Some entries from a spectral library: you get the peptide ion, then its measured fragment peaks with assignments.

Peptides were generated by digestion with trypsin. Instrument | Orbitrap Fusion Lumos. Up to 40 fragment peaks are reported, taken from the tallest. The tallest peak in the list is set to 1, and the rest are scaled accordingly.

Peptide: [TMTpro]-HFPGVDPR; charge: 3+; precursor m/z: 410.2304
- 110.0713 = 0.032 [imm(H)]
- 120.0807 = 0.256 [imm(F)]
- 155.0815 = 0.059 [int(PG)]
- 175.1188 = 0.155 [y1]
- 207.6428 = 0.131
- 221.6405 = 0.092 [b1++]
- 226.1551 = 0.028
- 226.8137 = 0.029
- 226.8300 = 0.030
- 254.1473 = 0.042
- 255.1447 = 0.062 [y2-NH3]
- 272.1716 = 1.000 [y2]
- 295.1744 = 0.028 [b2++]
- 305.2144 = 0.068 [tag ion]
- 320.6732 = 0.020 [y6++]
- 369.1766 = 0.268 [int(PGVD)]
- 372.2122 = 0.053 [b4++]
- 407.7480 = 0.015
- 414.2787 = 0.210 [a1]
- 441.2679 = 0.022
- 442.2737 = 0.587 [b1]
- 451.3203 = 0.042
- 479.2594 = 0.017 [b6++]
- 516.2435 = 0.015
- 522.3573 = 0.057
- 532.3405 = 0.015
- 538.3089 = 0.013
- 543.2883 = 0.053 [y5]
- 545.3531 = 0.010
- 561.3469 = 0.078 [a2]
- 589.3419 = 0.142 [b2]
- 635.4401 = 0.013
- 640.3409 = 0.094 [y6]
- 658.4012 = 0.013 [a3]
- 662.4134 = 0.017
- 664.4188 = 0.024
- 706.4815 = 0.011
- 916.4803 = 0.011
- 920.4866 = 0.016
How sure: high

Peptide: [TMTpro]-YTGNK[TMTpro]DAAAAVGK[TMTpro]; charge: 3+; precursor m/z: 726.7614
- 226.8111 = 0.055
- 226.8280 = 0.143
- 230.1698 = 0.226
- 305.2144 = 0.085 [tag ion]
- 451.3206 = 0.114 [y1]
- 468.2769 = 0.152 [b1]
- 508.3409 = 0.415 [y2]
- 569.3256 = 0.057 [b2]
- 586.8478 = 0.049 [b5++]
- 607.4090 = 0.222 [y3]
- 644.3629 = 0.386 [b6++]
- 678.4460 = 0.210 [y4]
- 679.8824 = 0.181 [b7++]
- 715.3995 = 0.325 [b8++]
- 749.4836 = 0.200 [y5]
- 750.9175 = 0.324 [b9++]
- 786.4363 = 0.402 [b10++]
- 805.4823 = 0.060 [y11++]
- 820.5249 = 0.097 [y6]
- 835.9699 = 0.162 [b11++]
- 856.0032 = 0.102 [y12++]
- 891.5585 = 0.155 [y7]
- 937.5346 = 0.065
- 975.0546 = 0.163
- 1003.0689 = 0.094
- 1006.5847 = 0.053 [y8]
- 1009.0754 = 0.251
- 1011.0743 = 0.423
- 1012.0773 = 1.000
- 1132.6016 = 0.083
- 1287.7146 = 0.057 [b6]
- 1416.7383 = 0.060
- 1515.8145 = 0.052
- 1516.8091 = 0.062
- 1852.0249 = 0.057
- 1856.0040 = 0.066
- 1864.0187 = 0.143
- 1866.0310 = 0.083
- 1868.0314 = 0.248
- 1870.0288 = 0.202
How sure: high

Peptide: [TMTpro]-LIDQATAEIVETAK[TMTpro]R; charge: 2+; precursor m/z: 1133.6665
- 175.1186 = 0.072 [y1]
- 226.8157 = 1.000
- 226.8333 = 0.381
- 226.8498 = 0.079
- 230.1694 = 0.114
- 390.3042 = 0.086 [a1]
- 418.2983 = 0.414 [b1]
- 531.3807 = 0.150 [b2]
- 646.4091 = 0.392 [b3]
- 745.2524 = 0.066
- 774.4668 = 0.134 [b4]
- 779.5090 = 0.107 [y4]
- 810.9630 = 0.117 [y12++]
- 818.4755 = 0.121
- 845.5059 = 0.118 [b5]
- 908.5483 = 0.116 [y5]
- 946.5518 = 0.073 [b6]
- 949.5251 = 0.102
- 1055.6224 = 0.103
- 1062.6021 = 0.160
- 1120.7000 = 0.093 [y7]
- 1124.6627 = 0.167 [precursor-H2O++]
- 1125.1560 = 0.486 [precursor-NH3++]
- 1146.6357 = 0.101 [b8]
- 1155.8015 = 0.063
- 1249.7430 = 0.100 [y8]
- 1259.7209 = 0.091 [b9]
- 1320.7759 = 0.122 [y9]
- 1358.7833 = 0.074 [b10]
- 1421.8344 = 0.142 [y10]
- 1492.8547 = 0.121 [y11]
- 1620.9259 = 0.273 [y12]
- 1735.9586 = 0.161 [y13]
- 1849.0321 = 0.142 [y14]
- 2037.1625 = 0.073
- 2094.1458 = 0.096
- 2105.1934 = 0.097
- 2109.1809 = 0.128
- 2110.1953 = 0.231
- 2111.2017 = 0.485
How sure: high

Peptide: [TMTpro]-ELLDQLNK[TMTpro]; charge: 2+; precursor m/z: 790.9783
- 226.8191 = 1.000
- 230.1700 = 0.287
- 305.2140 = 0.278 [tag ion]
- 376.2523 = 0.065
- 388.2876 = 0.125
- 406.2615 = 0.073 [a1]
- 434.2564 = 0.498 [b1]
- 451.3198 = 0.448 [y1]
- 503.3031 = 0.068
- 547.3399 = 0.407 [b2]
- 548.3750 = 0.267
- 565.3613 = 0.400 [y2]
- 590.3470 = 0.134
- 593.3029 = 0.143
- 660.4241 = 0.285 [b3]
- 678.4459 = 0.191 [y3]
- 688.4337 = 0.086
- 736.4368 = 0.071
- 769.4185 = 0.089
- 775.4501 = 0.695 [b4]
- 781.9726 = 0.117 [precursor-H2O++]
- 782.4655 = 0.137 [precursor-NH3++]
- 806.5035 = 0.432 [y4]
- 875.5087 = 0.072 [a5]
- 903.5084 = 0.398 [b5]
- 921.5264 = 0.243 [y5]
- 1016.5938 = 0.243 [b6]
- 1032.5933 = 0.061
- 1033.5956 = 0.080
- 1034.6149 = 0.181 [y6]
- 1130.6355 = 0.207 [b7]
- 1147.7008 = 0.206 [y7]
- 1155.9202 = 0.085
- 1276.7421 = 0.069
- 1351.7916 = 0.177
- 1406.8114 = 0.115
- 1407.8102 = 0.142
- 1419.8264 = 0.142
- 1423.8286 = 0.594
- 1425.8315 = 0.914
How sure: high

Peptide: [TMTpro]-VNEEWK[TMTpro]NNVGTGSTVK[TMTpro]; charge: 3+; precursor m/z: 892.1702
- 226.8125 = 0.321
- 226.8286 = 0.679
- 230.1699 = 0.498
- 305.2144 = 0.233 [tag ion]
- 388.2900 = 0.153
- 404.2836 = 0.529 [b1]
- 451.3206 = 1.000 [y1]
- 518.3290 = 0.126 [b2]
- 550.3854 = 0.319 [y2]
- 647.3672 = 0.249 [b3]
- 651.4348 = 0.240 [y3]
- 697.8992 = 0.258 [b6++]
- 738.4684 = 0.233 [y4]
- 754.9224 = 0.177 [b7++]
- 776.4089 = 0.443 [b4]
- 795.4930 = 0.342 [y5]
- 797.9454 = 0.120
- 811.9432 = 0.545 [b8++]
- 847.9830 = 0.271
- 861.9786 = 0.381
- 886.5045 = 0.329 [precursor-NH3+++]
- 886.8289 = 0.633
- 940.5128 = 0.205 [b11++]
- 953.5580 = 0.807 [y7]
- 962.4902 = 0.159 [b5]
- 1015.0706 = 0.121
- 1052.6244 = 0.224 [y8]
- 1054.0580 = 0.132 [b14-H2O++]
- 1113.0991 = 0.141
- 1136.6161 = 0.202
- 1251.6840 = 0.486
- 1257.1864 = 0.285
- 1257.6931 = 0.574
- 1259.1870 = 0.277
- 1259.6865 = 0.572
- 1260.1920 = 0.988
- 1468.7588 = 0.146
- 1567.8293 = 0.169
- 2365.2683 = 0.137
- 2367.2603 = 0.245
How sure: high

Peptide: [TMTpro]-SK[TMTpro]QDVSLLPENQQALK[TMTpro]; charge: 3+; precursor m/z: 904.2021
- 226.8128 = 0.456
- 226.8287 = 0.691
- 230.1700 = 0.151
- 341.1450 = 0.137 [int(PEN)]
- 358.1704 = 0.086
- 418.2994 = 0.130
- 451.3193 = 0.554 [y1]
- 469.2016 = 0.078 [int(PENQ)]
- 534.3204 = 0.479 [b4++]
- 564.4041 = 0.387 [y2]
- 584.3558 = 0.138
- 616.3516 = 0.201 [y8++]
- 627.3696 = 0.658 [b6++]
- 635.4391 = 0.383 [y3]
- 669.9144 = 0.182
- 674.9050 = 0.320 [b7-H2O++]
- 683.9120 = 1.000 [b7++]
- 718.4022 = 0.082
- 728.4260 = 0.154
- 740.4539 = 0.712 [b8++]
- 745.2993 = 0.111
- 746.4797 = 0.102
- 752.3204 = 0.067
- 763.4982 = 0.173 [y4]
- 791.4545 = 0.307
- 891.5534 = 0.091 [y5]
- 895.9767 = 0.097
- 1005.6085 = 0.112 [y6]
- 1067.6254 = 0.106 [b4]
- 1166.6956 = 0.082 [b5]
- 1214.6776 = 0.112 [y8-NH3]
- 1231.6970 = 0.356 [y8]
- 1253.7314 = 0.115 [b6]
- 1269.7238 = 0.084
- 1278.2343 = 0.125
- 1324.7830 = 0.123
- 1348.8083 = 0.086 [b7-H2O]
- 1366.8195 = 0.176 [b7]
- 1479.9009 = 0.237 [b8]
- 2340.5308 = 0.095
How sure: high